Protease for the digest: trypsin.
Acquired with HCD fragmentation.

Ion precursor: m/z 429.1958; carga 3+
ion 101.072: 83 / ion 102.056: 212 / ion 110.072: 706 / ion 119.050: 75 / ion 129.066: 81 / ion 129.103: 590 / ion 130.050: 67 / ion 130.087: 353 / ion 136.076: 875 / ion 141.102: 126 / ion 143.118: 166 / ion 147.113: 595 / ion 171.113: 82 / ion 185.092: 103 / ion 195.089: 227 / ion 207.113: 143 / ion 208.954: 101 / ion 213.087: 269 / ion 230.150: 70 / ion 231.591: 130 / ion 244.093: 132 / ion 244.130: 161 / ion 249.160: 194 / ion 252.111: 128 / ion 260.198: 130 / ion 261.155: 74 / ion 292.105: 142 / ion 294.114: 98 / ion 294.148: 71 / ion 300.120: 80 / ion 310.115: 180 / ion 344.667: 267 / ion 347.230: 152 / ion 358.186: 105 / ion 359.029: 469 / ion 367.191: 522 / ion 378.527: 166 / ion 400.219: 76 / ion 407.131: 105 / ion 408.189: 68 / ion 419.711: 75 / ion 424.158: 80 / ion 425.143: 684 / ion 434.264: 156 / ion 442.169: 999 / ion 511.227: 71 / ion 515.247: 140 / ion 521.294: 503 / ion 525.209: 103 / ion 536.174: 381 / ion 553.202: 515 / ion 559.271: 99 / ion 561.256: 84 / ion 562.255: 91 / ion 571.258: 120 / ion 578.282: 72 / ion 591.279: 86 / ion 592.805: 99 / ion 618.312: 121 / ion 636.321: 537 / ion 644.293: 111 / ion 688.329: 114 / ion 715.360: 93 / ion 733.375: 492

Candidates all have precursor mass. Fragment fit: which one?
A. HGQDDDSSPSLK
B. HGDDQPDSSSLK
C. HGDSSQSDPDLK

B, sequence HGDDQPDSSSLK. Matched b and y ion counts: 7 for A, 12 for B and 4 for C.

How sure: confident
Fragment annotation: 101.072 (immonium Q); 110.072 (immonium H); 129.103 (y1-H2O+); 130.087 (y1-NH3+); 147.113 (y1+); 185.092 (internal PD-CO); 195.089 (b2+); 213.087 (internal PD); 244.093 (internal DQ); 260.198 (y2+); 292.105 (b3-H2O+); 300.120 (internal PDS); 310.115 (b3+); 347.230 (y3+); 358.186 (y7-H2O++); 367.191 (y7++); 407.131 (b4-H2O+); 425.143 (b4+); 434.264 (y4+); 521.294 (y5+); 525.209 (a5+); 536.174 (b5-NH3+); 553.202 (b5+); 618.312 (y6-H2O+); 636.321 (y6+); 715.360 (y7-H2O+); 733.375 (y7+)